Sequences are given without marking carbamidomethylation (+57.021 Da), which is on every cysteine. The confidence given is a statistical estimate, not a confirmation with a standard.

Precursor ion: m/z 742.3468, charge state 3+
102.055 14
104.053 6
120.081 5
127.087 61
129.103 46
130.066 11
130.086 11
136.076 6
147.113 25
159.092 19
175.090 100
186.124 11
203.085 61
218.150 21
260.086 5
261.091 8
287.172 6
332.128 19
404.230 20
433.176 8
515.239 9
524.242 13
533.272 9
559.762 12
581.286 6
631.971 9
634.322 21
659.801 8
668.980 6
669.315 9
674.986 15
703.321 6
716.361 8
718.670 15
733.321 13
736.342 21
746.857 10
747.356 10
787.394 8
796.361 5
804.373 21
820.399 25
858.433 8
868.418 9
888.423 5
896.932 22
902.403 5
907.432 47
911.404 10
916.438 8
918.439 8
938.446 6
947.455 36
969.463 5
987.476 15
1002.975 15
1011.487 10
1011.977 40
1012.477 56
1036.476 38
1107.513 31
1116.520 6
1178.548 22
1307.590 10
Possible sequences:
#1 AMETGKDGKEAAESWTEWAK | 99%
Share of listed intensity explained: 85%; Bonds covered: 18 of 19; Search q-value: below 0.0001; Observed mass: 2224.019 Da; Residues whose order the peaks leave open: G8-K9
Assignments: Imm-E = 102.055, Imm-M = 104.053, y1-H2O = 129.103, y1-NH3 = 130.086, y1 = 147.113, Imm-W = 159.092, a2 = 175.090, int(GK) = 186.124, b2 = 203.085, y2 = 218.150, int(ME) = 261.091, int(TGK) = 287.172, b3 = 332.128, y3 = 404.230, b4 = 433.176, b10-H2O(2+) = 515.239, b10(2+) = 524.242, y4 = 533.272, b11(2+) = 559.762, y17(3+) = 631.971, y5 = 634.322, b13(2+) = 659.801, y18(3+) = 674.986, b14(2+) = 703.321, y19(3+) = 718.670, b7 = 733.321, parent-H2O(3+) = 736.342, y13(2+) = 746.857, y13(2+) isotope = 747.356, b15(2+) = 796.361, y14(2+) = 804.373, y6 = 820.399, y15(2+) = 868.418, y16-NH3(2+) = 888.423, y16(2+) = 896.932, b17-H2O(2+) = 902.403, y7 = 907.432, b17(2+) = 911.404, b9 = 918.439, y17-H2O(2+) = 938.446, y17(2+) = 947.455, y18-H2O(2+) = 1002.975, y18(2+) = 1011.977, y18(2+) isotope = 1012.477, y8 = 1036.476, y9 = 1107.513, y10 = 1178.548, y11 = 1307.590

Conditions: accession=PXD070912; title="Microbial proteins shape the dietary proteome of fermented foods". Experimental condition: material: tempeh; extract: SDS lysate, S-Trap tryptic peptides. The proteins underwent trypsin digestion. Data were collected with HCD fragmentation on Orbitrap Exploris 480.